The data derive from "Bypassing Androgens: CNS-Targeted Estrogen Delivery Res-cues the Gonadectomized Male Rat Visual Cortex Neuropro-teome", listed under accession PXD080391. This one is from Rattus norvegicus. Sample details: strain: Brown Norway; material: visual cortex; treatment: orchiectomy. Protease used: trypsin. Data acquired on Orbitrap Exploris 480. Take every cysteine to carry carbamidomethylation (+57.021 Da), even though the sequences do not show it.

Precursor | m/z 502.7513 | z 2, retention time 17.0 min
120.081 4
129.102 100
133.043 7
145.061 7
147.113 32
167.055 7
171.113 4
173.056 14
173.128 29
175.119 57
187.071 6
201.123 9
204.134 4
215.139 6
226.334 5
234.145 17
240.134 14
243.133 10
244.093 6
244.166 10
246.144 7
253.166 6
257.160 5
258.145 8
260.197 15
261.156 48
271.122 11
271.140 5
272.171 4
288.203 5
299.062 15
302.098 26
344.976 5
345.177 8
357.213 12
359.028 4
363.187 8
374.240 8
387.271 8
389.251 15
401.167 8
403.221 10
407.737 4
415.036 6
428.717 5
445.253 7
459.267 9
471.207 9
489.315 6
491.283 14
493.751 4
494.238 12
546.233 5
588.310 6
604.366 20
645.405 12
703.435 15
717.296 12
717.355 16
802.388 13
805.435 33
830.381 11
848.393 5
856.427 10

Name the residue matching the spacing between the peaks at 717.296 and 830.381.
The gap amounts to 113.085; the matching residue is leucine or isoleucine (L/I) at residue mass 113.084.

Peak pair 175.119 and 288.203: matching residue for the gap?
Observed 113.084, residue mass 113.084, matched to leucine or isoleucine (L/I).

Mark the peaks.
y1 = 175.119; y2 = 288.203; y4 = 459.267; y5 = 588.310; y6 = 717.355; b4 = 546.233; b6 = 717.296; b7 = 830.381; y7-NH3 = 856.427; y7-NH3^2 = 428.717; b2-NH3 = 271.122; a7 = 802.388; p-NH3^2 = 494.238

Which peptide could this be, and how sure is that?
  MREENGLR (0.99)

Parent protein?
Glutamine synthetase (Glul, P09606), residues 261 to 268.

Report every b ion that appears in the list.
b4, b6 and b7.